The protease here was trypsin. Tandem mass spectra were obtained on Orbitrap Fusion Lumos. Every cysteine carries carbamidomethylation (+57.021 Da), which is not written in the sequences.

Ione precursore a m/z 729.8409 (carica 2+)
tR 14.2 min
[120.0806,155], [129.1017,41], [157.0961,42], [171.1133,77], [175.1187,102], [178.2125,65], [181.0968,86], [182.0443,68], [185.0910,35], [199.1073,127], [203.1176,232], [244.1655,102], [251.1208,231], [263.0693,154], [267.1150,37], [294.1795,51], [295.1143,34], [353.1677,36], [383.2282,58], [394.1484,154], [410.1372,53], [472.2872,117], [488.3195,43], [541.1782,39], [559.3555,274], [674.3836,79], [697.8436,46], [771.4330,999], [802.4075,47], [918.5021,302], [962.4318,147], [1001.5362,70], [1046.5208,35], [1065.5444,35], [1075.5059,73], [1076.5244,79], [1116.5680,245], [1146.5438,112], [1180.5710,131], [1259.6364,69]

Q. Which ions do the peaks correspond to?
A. 175.1187: y1+ +R | 488.3195: y4+ +SLI | 559.3555: y5+ +A | 674.3836: y6+ +D | 771.4330: y7+ +P | 918.5021: y8+ +F | 1065.5444: y9+ +M(+15.99) | 1180.5710: y10+ +D | 394.1484: b3+ +FMD | 541.1782: b4+ +M(+15.99) | 1001.5362: y9-CH4SO+ | 1116.5680: y10-CH4SO+ | 251.1208: a2+ | 697.8436: parent-CH4SO++ | 263.0693: internal DM(+15.99) | 410.1372: internal DM(+15.99)F | 120.0806: Imm-F

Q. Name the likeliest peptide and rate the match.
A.
* FMDM(+15.99)FPDASLIR (prob. 95%)

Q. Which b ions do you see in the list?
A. b3 and b4.

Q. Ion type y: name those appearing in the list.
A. y1, y4, y5, y6, y7, y8, y9 and y10.